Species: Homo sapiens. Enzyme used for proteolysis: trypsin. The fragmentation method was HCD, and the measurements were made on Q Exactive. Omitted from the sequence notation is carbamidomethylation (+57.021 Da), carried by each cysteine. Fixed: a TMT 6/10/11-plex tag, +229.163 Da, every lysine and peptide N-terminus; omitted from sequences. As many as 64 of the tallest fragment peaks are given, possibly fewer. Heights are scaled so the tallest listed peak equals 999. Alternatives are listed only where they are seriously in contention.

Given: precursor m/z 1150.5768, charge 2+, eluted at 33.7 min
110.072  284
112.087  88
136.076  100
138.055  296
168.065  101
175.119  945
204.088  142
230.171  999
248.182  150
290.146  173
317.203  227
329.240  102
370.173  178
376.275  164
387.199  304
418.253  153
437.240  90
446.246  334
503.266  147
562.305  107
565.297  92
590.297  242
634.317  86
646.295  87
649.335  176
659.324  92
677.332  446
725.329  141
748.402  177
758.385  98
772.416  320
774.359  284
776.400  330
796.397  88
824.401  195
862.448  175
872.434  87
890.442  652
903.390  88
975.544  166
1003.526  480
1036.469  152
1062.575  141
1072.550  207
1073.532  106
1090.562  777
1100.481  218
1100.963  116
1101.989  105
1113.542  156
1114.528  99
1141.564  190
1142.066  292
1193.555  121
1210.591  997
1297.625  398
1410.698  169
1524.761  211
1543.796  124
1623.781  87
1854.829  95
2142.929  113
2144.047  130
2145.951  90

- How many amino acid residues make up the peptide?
  Residues: 19.

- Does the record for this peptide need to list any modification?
  No modifications to list.

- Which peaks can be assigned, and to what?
  immonium R-NH3 = 112.09, y1 = 175.12, cleaved tag = 230.17, y2 = 290.15, b1 = 317.20, y3-NH3 = 370.17, y3 = 387.20, a2 = 418.25, int(PPLE) = 437.24, b2 = 446.25, b3 = 503.27, a4 = 562.31, int(PPLEQ) = 565.30, b4 = 590.30, y5 = 646.30, a5 = 649.34, b5-H2O = 659.32, b5 = 677.33, int(PPLEQC) = 725.33, a6 = 748.40, b6-H2O = 758.39, y6 = 774.36, b6 = 776.40, a7 = 862.45, b7-H2O = 872.43, b7 = 890.44, y7 = 903.39, b8 = 1003.53, b9-H2O = 1072.55, b9-NH3 = 1073.53, b9 = 1090.56, y9 = 1113.54, p-H2O²⁺ = 1141.56, p-NH3²⁺ = 1142.07, y10-NH3 = 1193.56, y10 = 1210.59, y11 = 1297.63, y12 = 1410.70, y13 = 1524.76

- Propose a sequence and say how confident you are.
  SEGSSVNLSPPLEQCVPDR
Reliability: 99%

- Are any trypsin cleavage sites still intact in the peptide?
  No site was missed.